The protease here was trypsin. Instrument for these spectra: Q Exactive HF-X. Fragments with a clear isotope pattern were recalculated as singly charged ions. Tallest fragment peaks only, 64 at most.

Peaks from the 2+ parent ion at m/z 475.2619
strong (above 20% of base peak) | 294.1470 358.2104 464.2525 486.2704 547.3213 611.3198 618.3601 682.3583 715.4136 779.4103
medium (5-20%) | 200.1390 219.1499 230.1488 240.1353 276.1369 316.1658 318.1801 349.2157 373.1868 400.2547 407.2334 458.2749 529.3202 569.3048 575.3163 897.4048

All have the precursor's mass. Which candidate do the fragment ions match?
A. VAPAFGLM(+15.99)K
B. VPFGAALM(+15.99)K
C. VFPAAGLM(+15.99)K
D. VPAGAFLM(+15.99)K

Select A (VAPAFGLM(+15.99)K). Matched b and y ions: 7 for A, 2 for B, 4 for C and 3 for D.

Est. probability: 99%
Fragment annotation: 779.4103 = y(7), 611.3198 = y(5), 682.3583 = y(6), 547.3213 = y(5)-CH4SO, 618.3601 = y(6)-CH4SO, 715.4136 = y(7)-CH4SO, 464.2525 = y(4), 294.1470 = y(2), 486.2704 = b(5), 373.1868 = internal PAFG, 230.1488 = y(2)-CH4SO, 318.1801 = internal FGL, 276.1369 = y(2)-H2O, 316.1658 = internal PAF, 458.2749 = a(5), 407.2334 = y(3), 400.2547 = y(4)-CH4SO, 240.1353 = internal APA